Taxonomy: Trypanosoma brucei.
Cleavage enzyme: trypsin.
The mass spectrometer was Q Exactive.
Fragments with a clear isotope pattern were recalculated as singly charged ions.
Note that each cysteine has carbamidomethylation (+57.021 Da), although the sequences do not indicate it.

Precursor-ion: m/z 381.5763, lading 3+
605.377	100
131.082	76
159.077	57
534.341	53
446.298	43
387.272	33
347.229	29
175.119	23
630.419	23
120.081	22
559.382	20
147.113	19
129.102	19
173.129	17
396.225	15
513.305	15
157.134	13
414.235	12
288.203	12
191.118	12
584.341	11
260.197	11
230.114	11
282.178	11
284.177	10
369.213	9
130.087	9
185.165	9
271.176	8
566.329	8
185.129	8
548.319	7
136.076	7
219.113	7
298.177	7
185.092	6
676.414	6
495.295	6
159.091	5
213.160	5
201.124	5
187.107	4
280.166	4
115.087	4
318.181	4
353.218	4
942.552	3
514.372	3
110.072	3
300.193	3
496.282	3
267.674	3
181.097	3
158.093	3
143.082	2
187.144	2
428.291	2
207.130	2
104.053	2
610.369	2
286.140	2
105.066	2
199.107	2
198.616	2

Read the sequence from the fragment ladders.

The neutral mass calculated from the precursor m/z 381.5763 and charge 3+ is 1141.707 Da.

y series, read from the C-terminus, beginning at water plus a proton (19.018):
y1 147.113: +128.095 = K
y2 260.197: +113.084 = L/I
y3 347.229: +87.032 = S
y4 446.298: +99.069 = V
y5 559.382: +113.084 = L/I
y6 630.419: +71.037 = A
Mass difference, last y ion to MH+: 512.30 = an open gap

b series, read from the N-terminus, starting from a proton (1.007):
b ion 414.235: +413.228 = an open gap
b ion 513.305: +99.070 = V
b ion 584.341: +71.036 = A

That gives <413.228>VALVSLK; these steps do not settle the rest. L = Leu or Ile.

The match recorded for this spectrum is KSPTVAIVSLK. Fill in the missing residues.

The gap of 413.228 is KSPT, calculated 413.227.
Total: 1141.707 Da calculated, 1141.707 Da from the precursor.

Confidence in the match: very strong
Fragment matches: 129.102 y1-H2O, 130.087 y1-NH3, 147.113 y1, 198.616 b4-H2O++, 199.107 b2-NH3, 260.197 y2, 280.166 int. PTV-H2O, 286.140 int. SPT, 298.177 int. PTV, 300.193 int. IVS, 347.229 y3, 369.213 int. PTVA, 396.225 b4-H2O, 414.235 b4, 428.291 y4-H2O, 446.298 y4, 495.295 b5-H2O, 496.282 b5-NH3, 513.305 b5, 559.382 y5, 566.329 b6-H2O, 584.341 b6, 630.419 y6